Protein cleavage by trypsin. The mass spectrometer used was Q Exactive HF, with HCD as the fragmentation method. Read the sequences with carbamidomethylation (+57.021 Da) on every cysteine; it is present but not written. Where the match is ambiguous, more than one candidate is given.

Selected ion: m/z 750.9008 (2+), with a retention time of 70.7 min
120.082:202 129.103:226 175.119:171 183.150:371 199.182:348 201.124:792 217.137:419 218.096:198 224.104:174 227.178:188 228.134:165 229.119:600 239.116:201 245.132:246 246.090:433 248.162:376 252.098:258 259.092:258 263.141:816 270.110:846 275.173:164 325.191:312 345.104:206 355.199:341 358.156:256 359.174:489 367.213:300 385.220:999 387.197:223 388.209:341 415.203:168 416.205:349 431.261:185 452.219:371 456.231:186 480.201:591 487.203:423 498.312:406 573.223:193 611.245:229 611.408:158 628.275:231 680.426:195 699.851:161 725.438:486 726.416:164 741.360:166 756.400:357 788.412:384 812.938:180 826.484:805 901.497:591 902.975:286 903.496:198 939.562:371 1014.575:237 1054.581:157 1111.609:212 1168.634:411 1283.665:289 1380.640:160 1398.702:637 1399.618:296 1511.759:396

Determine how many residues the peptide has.
Length: 13 residues.

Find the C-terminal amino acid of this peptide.
That is lysine (K).

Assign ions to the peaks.
y3 +AGK (275.173), y4 +K(+27.99) (431.261), y7 +DEL (788.412), y8 +I (901.497), y9 +I (1014.575), b2 +DI (229.119), b3 +E (358.156), b4 +E (487.203), y1-H2O (129.103), a2 (201.124)

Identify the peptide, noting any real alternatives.
DIEEIIDELK(+27.99)AGK (prob. 90%)